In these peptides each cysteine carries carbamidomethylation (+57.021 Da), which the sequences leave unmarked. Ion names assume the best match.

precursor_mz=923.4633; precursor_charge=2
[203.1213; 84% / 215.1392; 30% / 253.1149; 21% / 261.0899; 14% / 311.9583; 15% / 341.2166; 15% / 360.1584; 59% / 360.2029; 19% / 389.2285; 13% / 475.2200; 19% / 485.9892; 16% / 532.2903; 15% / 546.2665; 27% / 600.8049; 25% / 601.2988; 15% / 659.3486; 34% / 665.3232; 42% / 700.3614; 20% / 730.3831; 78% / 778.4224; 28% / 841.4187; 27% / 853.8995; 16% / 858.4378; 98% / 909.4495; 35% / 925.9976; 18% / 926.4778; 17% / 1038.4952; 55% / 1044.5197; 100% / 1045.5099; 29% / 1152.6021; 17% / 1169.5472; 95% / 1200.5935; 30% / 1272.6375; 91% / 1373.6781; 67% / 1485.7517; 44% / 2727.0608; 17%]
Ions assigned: 360.20 = y3 +NAR; 475.22 = y4 +D; 546.27 = y5 +A; 659.35 = y6 +L; 730.38 = y7 +A; 858.44 = y8 +Q; 1044.52 = y9 +W; 1272.64 = y11 +DL; 1373.68 = y12 +T; 360.16 = b3 +MVE; 841.42 = y8-NH3; 1169.55 = b10-H2O; 203.12 = a2; 215.14 = int(LT)
First choice: MVELTDLWQALADNAR
Match confidence: 0.98
Chemical formula: C80H128N22O26S
Calculated mass: 1844.9091 Da
Mass error: +1.6 ppm
Cleavages seen: 10 of 15
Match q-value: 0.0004
Protein: Aminoglycoside phosphotransferase domain-containing protein (NEMVEDRAFT_v1g207020, A7S596)
Residues: 211-226
Species: Nematostella vectensis

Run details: The biological material was derived from Nematostella vectensis. Proteins were cut into peptides with trypsin. Instrument for these spectra: Q Exactive. Multiply charged fragments may be listed at their singly charged m/z, since the data were charge-deconvoluted.